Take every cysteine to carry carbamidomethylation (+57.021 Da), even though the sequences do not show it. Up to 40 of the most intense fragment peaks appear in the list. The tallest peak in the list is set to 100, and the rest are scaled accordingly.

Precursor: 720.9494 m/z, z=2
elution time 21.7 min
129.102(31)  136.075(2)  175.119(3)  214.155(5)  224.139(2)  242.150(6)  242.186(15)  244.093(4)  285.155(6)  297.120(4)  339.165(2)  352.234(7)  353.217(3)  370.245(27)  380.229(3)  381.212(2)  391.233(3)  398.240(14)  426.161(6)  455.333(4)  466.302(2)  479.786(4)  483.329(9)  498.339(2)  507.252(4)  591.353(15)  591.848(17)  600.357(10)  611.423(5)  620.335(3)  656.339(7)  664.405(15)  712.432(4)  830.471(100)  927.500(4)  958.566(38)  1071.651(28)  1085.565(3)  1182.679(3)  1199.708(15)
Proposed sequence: IKQIKPLLSASSR
Confidence: confident, 99%
Theoretical neutral mass: 1439.8824 Da
Precursor mass error: +1.3 ppm
Share of listed intensity explained: 79%
From protein: E3 ubiquitin-protein ligase HUWE1 (HUWE1, Q7Z6Z7)
Location: 1046-1058
Organism: Homo sapiens
Observed mass: 1439.884 Da
Order not fixed by the main ion series: P6-L7, S9-S12
Labelled peaks: 175.119 -> y1, 507.252 -> y5, 620.335 -> y6, 830.471 -> y8, 958.566 -> y9, 479.786 -> y9^2, 1071.651 -> y10, 1199.708 -> y11, 600.357 -> y11^2, 664.405 -> y12^2, 242.186 -> b2, 370.245 -> b3, 483.329 -> b4, 611.423 -> b5, 1182.679 -> y11-NH3, 591.353 -> y11-H2O^2, 591.848 -> y11-NH3^2, 352.234 -> b3-H2O, 353.217 -> b3-NH3, 466.302 -> b4-NH3, 455.333 -> a4, 712.432 -> prec-NH3^2, 214.155 -> internal QI-CO, 242.150 -> internal QI, 498.339 -> internal KQIK

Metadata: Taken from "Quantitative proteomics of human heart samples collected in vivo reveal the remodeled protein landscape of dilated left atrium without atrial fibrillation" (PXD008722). This one is from Homo sapiens. The sample: material: right atrium biopsy; clinical group: mitral valve regurgitation; fraction: 7. The peptides result from digestion with trypsin. Fragmentation by HCD; spectra measured on Q Exactive.